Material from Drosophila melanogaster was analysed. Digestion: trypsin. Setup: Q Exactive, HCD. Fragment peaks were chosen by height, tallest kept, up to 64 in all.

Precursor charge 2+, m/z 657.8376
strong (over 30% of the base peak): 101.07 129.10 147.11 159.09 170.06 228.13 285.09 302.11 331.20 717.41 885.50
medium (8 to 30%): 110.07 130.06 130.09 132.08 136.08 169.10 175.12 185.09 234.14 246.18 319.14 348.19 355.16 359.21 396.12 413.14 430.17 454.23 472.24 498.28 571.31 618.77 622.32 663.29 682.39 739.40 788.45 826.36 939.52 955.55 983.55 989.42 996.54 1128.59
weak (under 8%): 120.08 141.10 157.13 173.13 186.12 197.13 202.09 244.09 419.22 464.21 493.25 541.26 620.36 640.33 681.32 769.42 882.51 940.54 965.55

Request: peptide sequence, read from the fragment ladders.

Precursor neutral mass is 1313.661 Da (m/z 657.8376, charge state 2+).

y ladder from the C-terminus, baseline water + proton = 19.018:
y1 147.11: +128.09 = K
y2 246.18: +99.07 = V
y? 620.36: +374.18 = an open gap
y? 717.41: +97.05 = P
y? 788.45: +71.04 = A
y? 885.50: +97.05 = P
y? 1128.59: +243.09 = a gap that could be D + Q, or E + N, or G + W
From the last y ion up to MH+: 186.08 = W

b series | from N-terminus | start H+ (1.007):
b2 302.11: +301.10 = a gap that could be D + W
b3 430.17: +128.06 = Q

From b 302.11, y 1128.59 and the neutral mass: 115.02 = D

The steps fix WDQPAP<374.18>VK, where a mass stands for residues that they leave open.

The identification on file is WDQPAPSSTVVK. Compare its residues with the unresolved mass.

374.18 Da is SSTV, whose residues add up to 374.180.
The whole peptide comes to 1313.662 Da, against 1313.661 measured.

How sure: 99%
Assignments: 885.50 (y9+) | 717.41 (y7+) | 159.09 (imm. W) | 101.07 (imm. Q) | 302.11 (b2+) | 147.11 (y1+) | 129.10 (y1-H2O+) | 498.28 (y10-H2O++) | 413.14 (b3-NH3+) | 130.09 (y1-NH3+) | 430.17 (b3+) | 788.45 (y8+) | 359.21 (y7++) | 472.24 (int(PSSTV)) | 996.54 (y10-NH3+) | 246.18 (y2+) | 571.31 (int(PSSTVV)) | 185.09 (int(PS)) | 169.10 (int(PA)) | 1128.59 (y11+) | 244.09 (int(DQ)) | 620.36 (y6+) | 141.10 (int(PA-CO)) | 541.26 (int(PAPSST))